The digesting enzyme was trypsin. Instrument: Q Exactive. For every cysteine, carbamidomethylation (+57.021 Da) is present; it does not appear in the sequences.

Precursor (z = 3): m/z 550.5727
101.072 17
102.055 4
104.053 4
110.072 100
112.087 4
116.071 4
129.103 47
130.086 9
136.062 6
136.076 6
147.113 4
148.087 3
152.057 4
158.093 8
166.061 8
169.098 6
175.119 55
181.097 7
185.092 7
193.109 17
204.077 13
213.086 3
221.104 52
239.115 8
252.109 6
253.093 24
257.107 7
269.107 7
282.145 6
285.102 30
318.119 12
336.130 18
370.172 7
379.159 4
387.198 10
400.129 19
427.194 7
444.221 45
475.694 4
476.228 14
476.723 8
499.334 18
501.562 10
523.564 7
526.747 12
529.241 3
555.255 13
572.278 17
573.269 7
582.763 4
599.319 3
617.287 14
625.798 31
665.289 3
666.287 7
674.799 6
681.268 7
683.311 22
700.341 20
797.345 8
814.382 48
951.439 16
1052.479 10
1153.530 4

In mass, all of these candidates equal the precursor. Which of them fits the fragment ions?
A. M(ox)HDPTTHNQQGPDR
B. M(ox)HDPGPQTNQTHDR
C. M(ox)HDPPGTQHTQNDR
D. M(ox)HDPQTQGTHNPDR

It's A: M(ox)HDPTTHNQQGPDR. Matching b and y ions: 16 for A, 6 for B, 6 for C and 8 for D.

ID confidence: confident, 99%
Peak annotations:
110.07  immonium H
175.12  y1
221.10  b2-CH4SO
814.38  y7
444.22  y4
625.80  y11²⁺
285.10  b2
253.09  internal HD
683.31  y12²⁺
700.34  y6
400.13  b3
336.13  b3-CH4SO
572.28  y5
101.07  immonium Q
951.44  y8
617.29  y11-NH3²⁺
476.23  y8²⁺
555.26  y5-NH3
526.75  y9²⁺
387.20  y3
501.56  y13³⁺
1052.48  y9
158.09  y1-NH3
239.12  internal TH
185.09  internal DP-CO
681.27  b6-H2O
257.11  a2
370.17  y3-NH3
427.19  y4-NH3
252.11  internal HN
674.80  y12-NH3²⁺
112.09  immonium R-NH3
104.05  immonium M
1153.53  y10
475.69  b8²⁺
213.09  internal DP
529.24  p-CH4SO³⁺